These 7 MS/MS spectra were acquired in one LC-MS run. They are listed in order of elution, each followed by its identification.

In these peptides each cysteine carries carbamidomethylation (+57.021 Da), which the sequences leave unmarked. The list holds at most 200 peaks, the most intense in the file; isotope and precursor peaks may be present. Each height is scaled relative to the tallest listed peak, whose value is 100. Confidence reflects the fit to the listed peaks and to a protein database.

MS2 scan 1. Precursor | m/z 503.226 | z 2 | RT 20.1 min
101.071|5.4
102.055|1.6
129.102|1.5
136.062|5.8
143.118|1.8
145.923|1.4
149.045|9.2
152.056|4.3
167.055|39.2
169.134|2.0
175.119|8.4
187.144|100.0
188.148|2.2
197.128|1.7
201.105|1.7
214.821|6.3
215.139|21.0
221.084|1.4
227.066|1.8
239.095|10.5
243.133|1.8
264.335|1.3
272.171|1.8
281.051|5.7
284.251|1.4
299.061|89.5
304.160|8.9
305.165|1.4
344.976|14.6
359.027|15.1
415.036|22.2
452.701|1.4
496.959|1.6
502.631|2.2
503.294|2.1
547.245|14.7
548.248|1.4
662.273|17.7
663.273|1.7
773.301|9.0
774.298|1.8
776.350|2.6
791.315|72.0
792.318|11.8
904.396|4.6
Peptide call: TLEDNEER - firm
Calculated monoisotopic mass: 1004.4411 Da
Order not fixed by the main ion series: N5-E6
Interpreted peaks: 102.06 is imm(E), 175.12 is y1, 187.14 is a2, 188.15 is a2 isotope, 197.13 is b2-H2O, 215.14 is b2, 243.13 is int. LE, 304.16 is y2, 305.17 is y2 isotope, 452.70 is y7++, 547.25 is y4, 548.25 is y4 isotope, 662.27 is y5, 663.27 is y5 isotope, 773.30 is y6-H2O, 774.30 is y6-H2O isotope, 791.32 is y6, 792.32 is y6 isotope, 904.40 is y7

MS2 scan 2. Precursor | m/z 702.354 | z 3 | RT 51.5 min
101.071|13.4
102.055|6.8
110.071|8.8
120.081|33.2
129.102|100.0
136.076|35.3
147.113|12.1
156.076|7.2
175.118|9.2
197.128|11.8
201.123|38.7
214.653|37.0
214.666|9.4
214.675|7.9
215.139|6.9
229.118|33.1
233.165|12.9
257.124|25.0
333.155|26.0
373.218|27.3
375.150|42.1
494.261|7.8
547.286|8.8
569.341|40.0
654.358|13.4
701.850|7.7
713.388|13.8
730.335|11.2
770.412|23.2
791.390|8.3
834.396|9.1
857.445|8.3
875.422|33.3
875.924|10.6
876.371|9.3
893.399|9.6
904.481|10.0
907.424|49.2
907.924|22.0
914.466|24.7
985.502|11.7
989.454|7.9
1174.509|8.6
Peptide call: KSM(ox)EVLSITDAGSGGSPVPTR - firm
Calculated monoisotopic mass: 2104.0470 Da
Order not fixed by the main ion series: K1-S7, T9-D10, G15-S16, P17-V18, P19-T20
Interpreted peaks: 102.06 is imm(E), 175.12 is y1, 373.22 is y3, 494.26 is b9-H2O++, 569.34 is y5, 713.39 is y7, 770.41 is y8, 791.39 is b7, 857.45 is y9, 904.48 is b8, 914.47 is y10, 985.50 is y11

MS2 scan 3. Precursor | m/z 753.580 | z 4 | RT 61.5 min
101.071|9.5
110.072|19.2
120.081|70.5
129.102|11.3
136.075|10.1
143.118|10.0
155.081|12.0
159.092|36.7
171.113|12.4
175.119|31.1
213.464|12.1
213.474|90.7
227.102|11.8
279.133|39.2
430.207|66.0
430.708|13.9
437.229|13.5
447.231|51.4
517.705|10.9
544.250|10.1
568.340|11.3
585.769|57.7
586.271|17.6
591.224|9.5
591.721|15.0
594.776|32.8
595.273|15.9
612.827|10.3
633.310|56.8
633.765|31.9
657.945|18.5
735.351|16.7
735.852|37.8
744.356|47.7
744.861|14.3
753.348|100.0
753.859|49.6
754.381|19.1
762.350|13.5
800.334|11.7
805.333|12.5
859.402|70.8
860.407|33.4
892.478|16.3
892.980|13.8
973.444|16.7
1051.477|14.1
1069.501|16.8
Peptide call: SSQHSLCSM(ox)M(ox)IVDTPGFQNPEWGGSAR - good
Calculated monoisotopic mass: 3010.3008 Da
Order not fixed by the main ion series: S1-C7, S8-M9, I11-T14, P15-Q18, G23-A26
Interpreted peaks: 101.07 is imm(Q), 110.07 is imm(H), 120.08 is imm(F), 155.08 is int. PG, 159.09 is imm(W), 175.12 is y1, 227.10 is int. PE, 430.21 is y8++, 430.71 is y8++ isotope, 447.23 is y5, 517.71 is b9++, 544.25 is int. PGFQN, 591.22 is b10++, 633.31 is y6, 762.35 is y7, 800.33 is b7, 805.33 is b14++, 859.40 is y8, 860.41 is y8 isotope, 973.44 is y9

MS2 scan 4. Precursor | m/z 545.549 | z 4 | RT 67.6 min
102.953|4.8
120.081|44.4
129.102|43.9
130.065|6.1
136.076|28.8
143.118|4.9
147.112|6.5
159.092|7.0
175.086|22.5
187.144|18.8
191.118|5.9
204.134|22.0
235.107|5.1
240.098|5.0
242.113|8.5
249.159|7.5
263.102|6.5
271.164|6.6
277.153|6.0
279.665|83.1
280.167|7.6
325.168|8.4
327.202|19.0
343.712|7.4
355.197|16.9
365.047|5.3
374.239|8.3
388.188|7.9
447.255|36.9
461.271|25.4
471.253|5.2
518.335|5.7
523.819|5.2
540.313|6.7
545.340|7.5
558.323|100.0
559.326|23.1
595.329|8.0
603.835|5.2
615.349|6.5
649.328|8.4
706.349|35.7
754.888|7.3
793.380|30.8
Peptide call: KLYLNSNKLDFDGLPSGIGK - good
Calculated monoisotopic mass: 2178.1685 Da
Order not fixed by the main ion series: K1-L4, N5-D10, F11-G13, G17-I18
Interpreted peaks: 120.08 is imm(F), 129.10 is y1-H2O, 136.08 is imm(Y), 147.11 is y1, 204.13 is y2, 235.11 is int. DF-CO, 242.11 is int. PSG, 249.16 is int. LY-CO, 263.10 is int. DF, 277.15 is int. LY, 279.67 is y6++, 280.17 is y6++ isotope, 327.20 is y7-H2O++, 355.20 is int. GLPS, 374.24 is y4, 461.27 is y5, 471.25 is int. NKLD, 518.34 is b4, 540.31 is y6-H2O, 558.32 is y6, 559.33 is y6 isotope, 595.33 is b10++, 615.35 is b5-NH3, 754.89 is b13++

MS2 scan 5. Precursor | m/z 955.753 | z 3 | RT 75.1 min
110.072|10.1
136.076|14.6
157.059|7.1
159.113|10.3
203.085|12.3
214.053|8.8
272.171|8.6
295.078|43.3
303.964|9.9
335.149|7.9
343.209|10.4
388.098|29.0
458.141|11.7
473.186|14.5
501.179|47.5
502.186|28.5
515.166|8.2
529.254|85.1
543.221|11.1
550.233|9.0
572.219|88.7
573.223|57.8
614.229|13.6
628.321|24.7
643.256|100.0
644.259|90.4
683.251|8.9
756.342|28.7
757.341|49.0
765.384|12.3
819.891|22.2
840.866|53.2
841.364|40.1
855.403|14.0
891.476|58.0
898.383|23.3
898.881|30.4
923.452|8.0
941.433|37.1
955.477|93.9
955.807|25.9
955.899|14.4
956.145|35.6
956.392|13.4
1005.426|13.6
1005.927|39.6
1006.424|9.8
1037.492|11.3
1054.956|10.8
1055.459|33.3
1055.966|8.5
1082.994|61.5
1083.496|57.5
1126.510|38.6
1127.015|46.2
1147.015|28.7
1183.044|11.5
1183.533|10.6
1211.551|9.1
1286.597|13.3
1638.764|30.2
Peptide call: M(ox)M(ox)YGVSPWGDAPIDFENSAHVPCPR - firm
Calculated monoisotopic mass: 2864.2357 Da
Order not fixed by the main ion series: P7-W8, G9-D10, P12-E16, S18-A19, P22-C23, P24-R25
Interpreted peaks: 110.07 is imm(H), 136.08 is imm(Y), 272.17 is y2, 295.08 is b2, 458.14 is b3, 515.17 is b4, 529.25 is y4, 550.23 is b5-CH4SO, 614.23 is b5, 628.32 is y5, 683.25 is b6-H2O, 765.38 is y6, 819.89 is y14++, 855.40 is y15++, 923.45 is y8, 941.43 is y17++, 1037.49 is y9, 1082.99 is y19++, 1083.50 is y19++ isotope, 1126.51 is y20++, 1127.02 is y20++ isotope, 1638.76 is y14

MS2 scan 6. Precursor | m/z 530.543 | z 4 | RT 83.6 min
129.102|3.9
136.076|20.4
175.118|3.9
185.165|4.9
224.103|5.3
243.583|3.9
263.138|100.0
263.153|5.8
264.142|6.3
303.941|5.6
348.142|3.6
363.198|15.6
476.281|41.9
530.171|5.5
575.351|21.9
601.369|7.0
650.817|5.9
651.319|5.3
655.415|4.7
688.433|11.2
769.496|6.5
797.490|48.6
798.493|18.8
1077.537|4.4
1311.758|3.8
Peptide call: YGASLLHTYAGPSLLVLSTR - good
Calculated monoisotopic mass: 2118.1473 Da
Order not fixed by the main ion series: Y1-A10, G11-L14, S18-T19
Interpreted peaks: 136.08 is imm(Y), 175.12 is y1, 363.20 is y3, 476.28 is y4, 575.35 is y5, 650.82 is b13-H2O++, 651.32 is b13-H2O++ isotope, 688.43 is y6, 1077.54 is b10

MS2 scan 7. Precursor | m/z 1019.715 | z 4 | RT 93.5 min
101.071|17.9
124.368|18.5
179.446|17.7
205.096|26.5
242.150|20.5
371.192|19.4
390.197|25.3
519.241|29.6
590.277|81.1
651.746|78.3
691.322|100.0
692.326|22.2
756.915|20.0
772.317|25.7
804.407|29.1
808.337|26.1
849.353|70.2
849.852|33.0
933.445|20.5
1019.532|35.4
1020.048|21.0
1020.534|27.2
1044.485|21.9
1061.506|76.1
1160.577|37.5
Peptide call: M(ox)EENQHSTAEELQATLQELSDQQQMVQELTAENEK - good
Calculated monoisotopic mass: 4074.8270 Da
Order not fixed by the main ion series: M1-E11, L12-Q13, A14-M25, N33-K35
Interpreted peaks: 101.07 is imm(Q), 242.15 is int. LQ, 371.19 is int. ELQ, 390.20 is y3, 519.24 is y4, 590.28 is y5, 651.75 is b11++, 691.32 is y6, 692.33 is y6 isotope, 772.32 is b13++, 804.41 is y7, 849.35 is b15-H2O++, 849.85 is b15-H2O++ isotope, 933.45 is y8, 1044.49 is y9-NH3, 1061.51 is y9, 1160.58 is y10

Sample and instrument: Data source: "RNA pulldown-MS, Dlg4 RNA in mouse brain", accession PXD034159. In terms of species, the sample is from Mus musculus. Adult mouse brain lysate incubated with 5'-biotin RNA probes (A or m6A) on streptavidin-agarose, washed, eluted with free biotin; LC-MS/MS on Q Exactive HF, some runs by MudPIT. Recorded for this sample: material: brain lysate; extract: RNA pulldown eluate (biotin elution). Proteins were cut into peptides with trypsin. Spectrometer: Q Exactive HF.